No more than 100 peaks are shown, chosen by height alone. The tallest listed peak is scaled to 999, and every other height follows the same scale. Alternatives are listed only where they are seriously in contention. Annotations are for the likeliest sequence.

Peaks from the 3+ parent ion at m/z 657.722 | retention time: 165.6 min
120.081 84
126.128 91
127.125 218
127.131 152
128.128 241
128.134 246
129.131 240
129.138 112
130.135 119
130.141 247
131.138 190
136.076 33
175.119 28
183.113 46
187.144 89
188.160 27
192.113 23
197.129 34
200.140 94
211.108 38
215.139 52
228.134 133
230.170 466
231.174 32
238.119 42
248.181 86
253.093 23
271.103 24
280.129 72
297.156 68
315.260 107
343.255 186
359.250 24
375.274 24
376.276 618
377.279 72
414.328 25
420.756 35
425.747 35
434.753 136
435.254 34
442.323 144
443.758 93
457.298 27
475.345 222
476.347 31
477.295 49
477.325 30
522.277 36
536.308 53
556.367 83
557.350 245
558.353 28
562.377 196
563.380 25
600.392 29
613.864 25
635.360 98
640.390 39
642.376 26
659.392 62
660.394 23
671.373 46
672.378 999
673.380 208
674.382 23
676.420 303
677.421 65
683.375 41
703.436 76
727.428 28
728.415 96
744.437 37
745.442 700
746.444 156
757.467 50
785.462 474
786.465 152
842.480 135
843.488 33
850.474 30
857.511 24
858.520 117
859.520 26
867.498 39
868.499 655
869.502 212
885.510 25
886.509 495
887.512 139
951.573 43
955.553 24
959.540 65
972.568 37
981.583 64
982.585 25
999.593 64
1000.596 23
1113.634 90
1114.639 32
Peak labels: 376.276: y1 +K[TMT6plex], 477.325: y2 +T, 640.390: y3 +Y, 951.573: y6 +PTI, 343.255: b1 +[TMT6plex]-I, 457.298: b2 +N, 556.367: b3 +V, 703.436: b4 +F, 850.474: b5 +M[Oxidation], 359.250: y1-NH3, 857.511: b6-CH4SO, 315.260: a1, 120.081: immonium F, 136.076: immonium Y, 230.170: cleaved tag, 126.128: reporter, 127.125: reporter, 127.131: reporter, 128.128: reporter, 128.134: reporter, 129.131: reporter, 129.138: reporter, 130.135: reporter, 130.141: reporter, 131.138: reporter, 231.174: cleaved tag M+1, 377.279: y1 M+1
Best candidate: [TMT6plex]-INVFM[Oxidation]AVPTIYTK[TMT6plex] (confidence 0.90)
Mods: a TMT 6/10/11-plex tag on the N-terminus, oxidation on M5 and a TMT 6/10/11-plex tag on K13 | Elemental formula: C87[13C]8H153N17[15N]2O23S | Calculated monoisotopic mass: 1970.1317 Da | Bonds covered: 9 of 12 | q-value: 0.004 | Protein match: Malonate--CoA ligase ACSF3, mitochondrial (ACSF3, Q4G176) | Location: 287-299

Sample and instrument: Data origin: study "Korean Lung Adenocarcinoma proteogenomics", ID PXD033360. The biological source of the sample is Homo sapiens. Conditions of this sample: material: lung tissue; clinical group: never-smoker lung adenocarcinoma without EGFR or ALK alteration; extract: tryptic peptides, high-pH reversed-phase fraction, global proteome; fraction: 6. Digestion: trypsin. The measurements used Q Exactive as the mass spectrometer and HCD for fragmentation.